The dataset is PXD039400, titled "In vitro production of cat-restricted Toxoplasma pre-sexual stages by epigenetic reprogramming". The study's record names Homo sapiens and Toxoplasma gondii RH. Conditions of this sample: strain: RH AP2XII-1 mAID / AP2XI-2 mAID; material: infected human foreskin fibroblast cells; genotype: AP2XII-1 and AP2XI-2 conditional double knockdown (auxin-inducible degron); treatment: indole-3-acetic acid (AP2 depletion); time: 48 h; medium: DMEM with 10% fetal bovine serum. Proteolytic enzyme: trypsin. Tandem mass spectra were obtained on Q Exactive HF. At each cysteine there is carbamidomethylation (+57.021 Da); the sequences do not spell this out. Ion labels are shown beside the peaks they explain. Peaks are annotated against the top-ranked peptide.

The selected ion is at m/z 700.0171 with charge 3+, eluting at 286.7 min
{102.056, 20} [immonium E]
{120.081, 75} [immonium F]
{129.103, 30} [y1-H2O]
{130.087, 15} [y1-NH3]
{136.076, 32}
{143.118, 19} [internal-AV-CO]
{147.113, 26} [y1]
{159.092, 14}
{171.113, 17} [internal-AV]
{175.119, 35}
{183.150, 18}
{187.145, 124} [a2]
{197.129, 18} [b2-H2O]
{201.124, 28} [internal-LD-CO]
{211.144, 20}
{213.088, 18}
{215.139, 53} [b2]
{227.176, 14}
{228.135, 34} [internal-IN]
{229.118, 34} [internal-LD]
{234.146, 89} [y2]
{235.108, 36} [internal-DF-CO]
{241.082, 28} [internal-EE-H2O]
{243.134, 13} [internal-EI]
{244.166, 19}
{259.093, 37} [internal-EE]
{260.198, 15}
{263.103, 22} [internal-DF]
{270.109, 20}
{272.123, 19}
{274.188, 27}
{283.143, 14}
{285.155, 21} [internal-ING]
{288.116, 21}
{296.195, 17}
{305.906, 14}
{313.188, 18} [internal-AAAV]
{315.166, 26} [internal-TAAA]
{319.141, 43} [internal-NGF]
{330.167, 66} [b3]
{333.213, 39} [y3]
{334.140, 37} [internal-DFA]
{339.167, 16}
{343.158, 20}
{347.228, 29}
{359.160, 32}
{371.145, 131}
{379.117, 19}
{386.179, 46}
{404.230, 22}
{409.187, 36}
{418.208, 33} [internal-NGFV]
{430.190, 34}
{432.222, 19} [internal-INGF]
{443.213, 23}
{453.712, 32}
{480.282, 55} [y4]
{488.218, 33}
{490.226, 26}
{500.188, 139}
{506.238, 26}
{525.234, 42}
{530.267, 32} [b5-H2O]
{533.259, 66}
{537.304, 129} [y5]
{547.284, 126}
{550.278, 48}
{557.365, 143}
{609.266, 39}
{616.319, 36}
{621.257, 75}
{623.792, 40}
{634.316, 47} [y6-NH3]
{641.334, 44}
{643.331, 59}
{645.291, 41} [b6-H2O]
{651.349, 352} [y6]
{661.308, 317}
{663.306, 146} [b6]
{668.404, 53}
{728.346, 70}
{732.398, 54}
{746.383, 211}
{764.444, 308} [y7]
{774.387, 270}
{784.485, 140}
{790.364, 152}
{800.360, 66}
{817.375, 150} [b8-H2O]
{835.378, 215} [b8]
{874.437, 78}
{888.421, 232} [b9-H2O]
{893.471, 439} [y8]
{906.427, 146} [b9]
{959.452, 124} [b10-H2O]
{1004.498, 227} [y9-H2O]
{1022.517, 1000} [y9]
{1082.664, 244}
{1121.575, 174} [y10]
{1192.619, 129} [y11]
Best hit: TLDFADTAAAVEEINGFVSK
Certainty: very high, 99%
Runners-up: nothing close
Modified residues: none; Molecular formula: C93H144N22O33; Mass error: +1.4 ppm; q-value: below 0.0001; Source protein: Serine protease inhibitor, putative (BN1205_005670, B6KGP8); Position in protein: 141-160; Order not shown by the fragments: T1-L2, F4-D6, T7-A8